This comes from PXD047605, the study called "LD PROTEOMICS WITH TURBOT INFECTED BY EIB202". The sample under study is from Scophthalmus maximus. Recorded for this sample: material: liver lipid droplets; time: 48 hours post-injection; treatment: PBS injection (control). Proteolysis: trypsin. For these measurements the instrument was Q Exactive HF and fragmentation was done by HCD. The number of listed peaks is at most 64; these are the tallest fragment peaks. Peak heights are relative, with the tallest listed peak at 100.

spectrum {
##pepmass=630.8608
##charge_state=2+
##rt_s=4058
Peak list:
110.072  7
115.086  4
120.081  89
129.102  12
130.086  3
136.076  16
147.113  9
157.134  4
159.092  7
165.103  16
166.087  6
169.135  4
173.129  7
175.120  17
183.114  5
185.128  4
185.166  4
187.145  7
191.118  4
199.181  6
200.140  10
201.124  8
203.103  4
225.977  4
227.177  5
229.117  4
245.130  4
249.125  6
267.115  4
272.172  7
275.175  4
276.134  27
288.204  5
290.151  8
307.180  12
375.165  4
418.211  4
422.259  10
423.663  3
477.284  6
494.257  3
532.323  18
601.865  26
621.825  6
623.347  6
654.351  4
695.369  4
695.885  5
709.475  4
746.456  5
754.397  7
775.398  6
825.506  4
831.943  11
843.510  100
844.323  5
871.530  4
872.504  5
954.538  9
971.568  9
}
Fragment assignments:
175.12,y1
288.20,y2
532.32,y4
746.46,y6
843.51,y7
422.26,y7^2
971.57,y8
290.15,b3
418.21,b4
825.51,y7-H2O
954.54,y8-NH3
477.28,y8-H2O^2
115.09,a2
245.13,PF internal
276.13,FQ internal
120.08,imm(F)
Top hit: AAFQPTLPFLR, confident
Mods: none; Formula: C61H93N15O14; Calculated monoisotopic mass: 1259.7026 Da; Precursor error: +3.5 ppm